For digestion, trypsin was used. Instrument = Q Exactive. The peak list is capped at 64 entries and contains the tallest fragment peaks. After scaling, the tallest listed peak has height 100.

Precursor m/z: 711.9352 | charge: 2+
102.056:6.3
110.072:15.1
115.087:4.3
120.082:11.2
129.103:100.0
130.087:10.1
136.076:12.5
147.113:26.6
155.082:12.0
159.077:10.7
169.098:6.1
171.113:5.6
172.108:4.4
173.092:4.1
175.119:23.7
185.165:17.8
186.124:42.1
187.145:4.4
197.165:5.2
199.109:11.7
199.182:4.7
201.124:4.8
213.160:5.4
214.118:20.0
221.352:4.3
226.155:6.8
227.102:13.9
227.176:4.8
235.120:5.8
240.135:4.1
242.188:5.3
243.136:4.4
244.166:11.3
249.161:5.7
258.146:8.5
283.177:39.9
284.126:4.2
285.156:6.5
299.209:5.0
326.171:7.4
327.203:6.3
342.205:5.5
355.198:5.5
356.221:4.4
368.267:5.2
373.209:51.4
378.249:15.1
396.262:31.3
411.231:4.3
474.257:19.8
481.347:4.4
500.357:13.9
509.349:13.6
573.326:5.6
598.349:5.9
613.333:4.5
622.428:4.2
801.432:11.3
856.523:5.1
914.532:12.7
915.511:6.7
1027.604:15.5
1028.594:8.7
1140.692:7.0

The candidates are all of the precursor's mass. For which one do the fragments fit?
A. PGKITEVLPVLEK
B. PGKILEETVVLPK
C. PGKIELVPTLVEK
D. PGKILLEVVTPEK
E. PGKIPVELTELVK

Candidate D. Count the b and y ions that match: 6 for A, 9 for B, 6 for C, 12 for D and 6 for E.

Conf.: 0.99
Peak identities:
102.06	immonium E
129.10	y1-H2O
130.09	y1-NH3
147.11	y1
155.08	b2
258.15	y2-H2O
283.18	b3
299.21	internal GKI
342.21	internal LEV
355.20	y3-H2O
356.22	internal LLE
368.27	a4
373.21	y3
378.25	b4-H2O
396.26	b4
474.26	y4
481.35	a5
509.35	b5
573.33	y5
622.43	b6
801.43	y7
1027.60	y9
1140.69	y10